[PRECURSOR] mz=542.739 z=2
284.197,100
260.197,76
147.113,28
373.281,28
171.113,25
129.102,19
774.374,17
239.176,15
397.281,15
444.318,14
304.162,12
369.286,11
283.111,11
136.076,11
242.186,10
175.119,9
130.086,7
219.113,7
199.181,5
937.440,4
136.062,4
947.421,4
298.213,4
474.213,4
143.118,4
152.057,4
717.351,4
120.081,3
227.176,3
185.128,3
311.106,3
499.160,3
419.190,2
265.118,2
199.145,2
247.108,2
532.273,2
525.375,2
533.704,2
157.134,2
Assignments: y7 at 774.37 | y2 at 304.16 | a2 at 283.11 | Imm-Y at 136.08 | y1 at 175.12 | y8 at 937.44 | y6 at 717.35 | b2 at 311.11 | y3 at 419.19 | b2-CH4SO at 247.11 | y4 at 532.27
Suggested sequence: M[Oxidation]YGGQIDER (near certain)
PTMs: oxidation on M1 | Molecular formula: C44H69N13O17S | Calculated mass: 1083.4655 Da | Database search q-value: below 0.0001 | From protein: Serine/threonine-protein kinase SIK3 (SIK3, Q9Y2K2) | Position in protein: 661-669 | Protein's organism: Homo sapiens | Measured neutral mass: 1083.463 Da | Residues the ladder does not order: G4-Q5

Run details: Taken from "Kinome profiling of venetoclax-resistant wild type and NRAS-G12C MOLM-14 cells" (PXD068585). Sampled organism(s): Homo sapiens. Proteolytic enzyme: trypsin. Recorded with HCD fragmentation (instrument: Q Exactive HF).